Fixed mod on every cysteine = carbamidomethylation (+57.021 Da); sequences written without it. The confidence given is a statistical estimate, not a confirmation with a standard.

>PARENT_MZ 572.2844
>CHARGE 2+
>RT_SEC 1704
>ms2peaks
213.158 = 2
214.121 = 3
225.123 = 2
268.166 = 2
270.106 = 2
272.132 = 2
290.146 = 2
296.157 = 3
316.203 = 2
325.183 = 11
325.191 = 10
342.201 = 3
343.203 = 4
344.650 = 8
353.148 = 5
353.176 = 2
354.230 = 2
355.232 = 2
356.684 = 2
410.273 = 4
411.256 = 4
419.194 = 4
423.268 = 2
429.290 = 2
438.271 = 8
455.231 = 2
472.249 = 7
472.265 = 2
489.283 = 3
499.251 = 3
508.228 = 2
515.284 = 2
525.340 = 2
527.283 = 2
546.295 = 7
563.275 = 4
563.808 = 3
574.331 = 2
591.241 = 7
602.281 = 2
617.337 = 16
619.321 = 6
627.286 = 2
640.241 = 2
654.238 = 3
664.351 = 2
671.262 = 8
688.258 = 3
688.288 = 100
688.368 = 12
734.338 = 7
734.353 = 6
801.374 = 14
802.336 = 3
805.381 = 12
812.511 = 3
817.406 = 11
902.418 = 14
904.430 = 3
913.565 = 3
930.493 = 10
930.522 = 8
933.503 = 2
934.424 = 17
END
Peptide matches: {"AGLTLPGDEDR": 0.99}
Mods: none
Theoretical neutral mass: 1142.5568 Da
Mass error: -2.2 ppm
Share of listed intensity explained: 47%
From protein: 2-oxoglutarate dehydrogenase E1 component (sucA, A0A0H3C4B5)
Residues: 575-585
Protein's organism: Caulobacter vibrioides
Neutral mass: 1142.554 Da
Peak annotations:
268.166: int(LPG)
272.132: y2-H2O+
290.146: y2+
325.183: b4-H2O+
343.203: b4+
344.650: y6++
419.194: y3+
438.271: b5-H2O+
499.251: y9-H2O++
563.275: precursor-H2O++
591.241: y5+
671.262: y6-NH3+
688.288: y6+
801.374: y7+
902.418: y8+

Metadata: Sample species: Caulobacter vibrioides NA1000. Experimental condition: strain: NA1000; medium: PYE. Enzyme used for proteolysis: trypsin. Mass spectrometer used: timsTOF Pro.